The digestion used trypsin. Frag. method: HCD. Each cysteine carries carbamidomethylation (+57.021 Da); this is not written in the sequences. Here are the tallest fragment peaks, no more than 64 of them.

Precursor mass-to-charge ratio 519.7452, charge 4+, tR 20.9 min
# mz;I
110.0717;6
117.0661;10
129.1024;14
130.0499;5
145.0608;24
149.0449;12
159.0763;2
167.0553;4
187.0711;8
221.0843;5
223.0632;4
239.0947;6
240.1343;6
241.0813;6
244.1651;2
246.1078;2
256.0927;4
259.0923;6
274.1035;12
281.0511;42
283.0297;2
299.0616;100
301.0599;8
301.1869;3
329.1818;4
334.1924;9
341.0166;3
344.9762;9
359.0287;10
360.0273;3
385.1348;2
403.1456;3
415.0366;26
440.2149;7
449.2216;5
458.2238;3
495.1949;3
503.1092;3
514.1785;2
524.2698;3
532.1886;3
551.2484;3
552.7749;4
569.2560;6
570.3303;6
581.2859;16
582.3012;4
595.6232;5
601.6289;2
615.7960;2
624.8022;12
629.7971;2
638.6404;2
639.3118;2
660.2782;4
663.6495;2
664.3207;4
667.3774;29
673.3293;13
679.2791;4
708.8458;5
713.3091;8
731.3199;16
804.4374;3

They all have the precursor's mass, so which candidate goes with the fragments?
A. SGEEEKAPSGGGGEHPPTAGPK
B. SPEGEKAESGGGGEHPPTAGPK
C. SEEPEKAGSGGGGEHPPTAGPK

A
Totals of matched b and y ions: 21 for A, 11 for B and 11 for C.

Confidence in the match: 99%
Annotated peaks:
y(2)	244.1651
y(3)	301.1869
y(6)	570.3303
y(7)	667.3774
y(7)++	334.1924
y(8)	804.4374
y(11)++	524.2698
y(12)++	552.7749
y(13)++	581.2859
y(14)++	624.8022
y(15)++	673.3293
y(15)+++	449.2216
y(16)++	708.8458
y(19)+++	601.6289
y(21)+++	663.6495
b(2)	145.0608
b(3)	274.1035
b(4)	403.1456
b(5)	532.1886
b(6)	660.2782
b(7)	731.3199
y(1)-H2O	129.1024
y(14)-H2O++	615.7960
y(15)-H2O++	664.3207
b(3)-H2O	256.0927
b(4)-H2O	385.1348
b(5)-H2O	514.1785
b(7)-H2O	713.3091
a(2)	117.0661
a(3)	246.1078
int. EKA	329.1818
int. EEKA	458.2238
imm. H	110.0717